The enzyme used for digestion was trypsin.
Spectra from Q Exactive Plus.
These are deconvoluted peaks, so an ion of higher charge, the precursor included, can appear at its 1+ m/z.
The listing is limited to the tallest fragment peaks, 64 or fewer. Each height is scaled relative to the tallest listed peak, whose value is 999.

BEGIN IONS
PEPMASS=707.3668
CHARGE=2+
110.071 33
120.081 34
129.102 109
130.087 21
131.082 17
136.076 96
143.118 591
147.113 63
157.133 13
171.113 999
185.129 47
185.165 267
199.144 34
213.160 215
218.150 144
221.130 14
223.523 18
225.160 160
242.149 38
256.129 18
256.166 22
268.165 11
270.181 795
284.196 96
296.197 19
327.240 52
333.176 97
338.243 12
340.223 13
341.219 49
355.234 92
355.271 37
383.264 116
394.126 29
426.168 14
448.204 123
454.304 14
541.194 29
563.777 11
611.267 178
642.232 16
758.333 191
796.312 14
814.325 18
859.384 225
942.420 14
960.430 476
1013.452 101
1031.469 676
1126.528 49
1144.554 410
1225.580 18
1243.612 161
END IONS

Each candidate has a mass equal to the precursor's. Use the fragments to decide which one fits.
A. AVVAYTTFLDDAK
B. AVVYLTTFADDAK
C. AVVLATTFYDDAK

C, namely AVVLATTFYDDAK.

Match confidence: confident
Explained peaks: b2 (171.113), b3 (270.181), y9 (1031.469), a2 (143.118), y8 (960.430), y10 (1144.554), internal VL-CO (185.165), y7 (859.384), internal VL (213.160), y6 (758.333), y5 (611.267), y11 (1243.612), y2 (218.150), y4 (448.204), b4 (383.264), y1-H2O (129.102), y9-H2O (1013.452), y3 (333.176), imm. Y (136.076), internal VLA (284.196), y1 (147.113), internal LA (185.129), a4 (355.271), imm. F (120.081), internal VV (199.144), internal FYDD (541.194), internal YDD (394.126), y1-NH3 (130.087), internal FYD (426.168), b5 (454.304), y8-H2O (942.420), internal LA-CO (157.133), y10-H2O^2 (563.777)